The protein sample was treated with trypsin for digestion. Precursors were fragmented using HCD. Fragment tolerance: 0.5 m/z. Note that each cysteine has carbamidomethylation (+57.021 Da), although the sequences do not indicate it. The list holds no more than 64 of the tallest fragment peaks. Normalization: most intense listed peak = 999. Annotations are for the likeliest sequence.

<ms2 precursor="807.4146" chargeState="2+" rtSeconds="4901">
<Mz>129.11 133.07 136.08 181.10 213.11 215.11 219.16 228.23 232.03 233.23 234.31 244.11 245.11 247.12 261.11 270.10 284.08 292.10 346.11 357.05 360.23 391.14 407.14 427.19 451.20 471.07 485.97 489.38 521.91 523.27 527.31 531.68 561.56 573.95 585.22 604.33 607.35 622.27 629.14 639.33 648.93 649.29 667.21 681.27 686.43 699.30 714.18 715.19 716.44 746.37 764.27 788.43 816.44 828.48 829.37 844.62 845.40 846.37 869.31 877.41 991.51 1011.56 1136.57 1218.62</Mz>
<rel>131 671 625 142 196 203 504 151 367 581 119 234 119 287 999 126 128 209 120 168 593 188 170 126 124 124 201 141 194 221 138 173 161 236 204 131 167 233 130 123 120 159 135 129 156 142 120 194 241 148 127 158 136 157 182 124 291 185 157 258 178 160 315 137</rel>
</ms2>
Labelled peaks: {"y1": 133.07, "immonium Y": 136.08, "y2-NH3": 215.11, "y2": 232.03, "a2": 233.23, "b2": 261.11, "b3": 360.23, "b6-NH3": 699.30, "b6": 716.44, "b7-NH3": 828.48, "b7": 845.40, "b7 isotope": 846.37, "b8-NH3": 991.51, "b9": 1136.57, "b10-NH3": 1218.62}
Sequence: FLVLENEYQVFVN
Reliability: 0.98
Modifications: none
Chemical formula: C77H112N16O22
Calculated mass: 1612.8137 Da
Mass error: +0.6 ppm
Cleavages seen: 7 of 12
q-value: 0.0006
Observed mass: 1612.815 Da
Termini: one end was not made by the enzyme
Order not fixed by the main ion series: F1-L2, L4-N6, Y8-Q9, V10-F11